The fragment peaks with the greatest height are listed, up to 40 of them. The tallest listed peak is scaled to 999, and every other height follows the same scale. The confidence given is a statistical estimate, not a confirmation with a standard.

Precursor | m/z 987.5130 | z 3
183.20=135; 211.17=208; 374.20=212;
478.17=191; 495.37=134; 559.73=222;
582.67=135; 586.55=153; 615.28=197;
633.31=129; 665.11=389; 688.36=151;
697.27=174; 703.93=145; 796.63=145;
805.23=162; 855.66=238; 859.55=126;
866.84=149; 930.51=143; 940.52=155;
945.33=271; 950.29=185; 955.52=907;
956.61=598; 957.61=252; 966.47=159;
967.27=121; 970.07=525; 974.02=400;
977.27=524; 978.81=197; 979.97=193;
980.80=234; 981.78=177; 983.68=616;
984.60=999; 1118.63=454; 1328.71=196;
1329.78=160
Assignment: SESFTVAILDVNVAGEPIYPVAEAIAER (prob. 60%); or something unlisted (prob. 40%)
Matched peaks:
688.36 → y(6)
955.52 → y(9)
1118.63 → y(10)
1328.71 → y(12)
665.11 → y(12)++
940.52 → y(18)-H2O++
633.31 → b(6)-H2O
930.51 → b(9)-H2O
956.61 → y(9) 13C
1329.78 → y(12) 13C

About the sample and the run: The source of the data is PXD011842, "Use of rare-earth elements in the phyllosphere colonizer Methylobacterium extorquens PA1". The sample comes from Methylorubrum extorquens PA1. Recorded for this sample: strain: PA1; material: bacterial cells; setting: in planta (Arabidopsis thaliana phyllosphere). The protease here was trypsin. For these measurements the instrument was Orbitrap Fusion and fragmentation was done by HCD. Fragment m/z values are accurate only to about 0.5.